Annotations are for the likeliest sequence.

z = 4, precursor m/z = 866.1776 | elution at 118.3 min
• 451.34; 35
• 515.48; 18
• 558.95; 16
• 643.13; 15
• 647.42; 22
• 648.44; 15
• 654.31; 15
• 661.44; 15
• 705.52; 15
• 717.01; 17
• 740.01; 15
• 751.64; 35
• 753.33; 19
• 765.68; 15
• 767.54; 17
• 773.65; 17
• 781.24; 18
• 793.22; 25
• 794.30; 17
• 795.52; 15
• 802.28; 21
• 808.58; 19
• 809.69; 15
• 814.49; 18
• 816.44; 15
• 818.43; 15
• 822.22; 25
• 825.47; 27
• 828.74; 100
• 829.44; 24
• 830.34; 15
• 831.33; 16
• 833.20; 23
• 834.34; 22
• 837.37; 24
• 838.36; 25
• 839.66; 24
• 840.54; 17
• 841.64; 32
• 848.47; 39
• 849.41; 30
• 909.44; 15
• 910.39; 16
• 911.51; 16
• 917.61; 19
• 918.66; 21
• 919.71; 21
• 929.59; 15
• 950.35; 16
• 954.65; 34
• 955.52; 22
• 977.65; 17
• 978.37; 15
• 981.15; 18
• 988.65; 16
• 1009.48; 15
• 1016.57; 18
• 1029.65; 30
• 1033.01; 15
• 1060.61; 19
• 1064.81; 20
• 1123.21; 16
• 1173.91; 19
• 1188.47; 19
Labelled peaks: 981.15 y18++, 1016.57 y19++ +A, 1029.65 b7, 751.64 b11++, 841.64 b5-H2O, 954.65 b15++ or y8
Best match: (tmtpro)-EIAQLAVSWQATAYASEDGVLTEAMMDTR (0.60)

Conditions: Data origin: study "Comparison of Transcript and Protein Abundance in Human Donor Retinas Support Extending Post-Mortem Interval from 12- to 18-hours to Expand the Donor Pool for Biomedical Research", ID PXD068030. Species: Homo sapiens. The sample: material: retina (macular punch inferior to fovea); mixed in multiplex: post-mortem interval 12 h and 18 h, 7 donors; fraction: high pH fraction 27% acetonitrile. For digestion, trypsin was used. The mass spectrometer used was Orbitrap Eclipse, with CID as the fragmentation method. Fragments were measured at unit resolution, so match them within 0.5 m/z.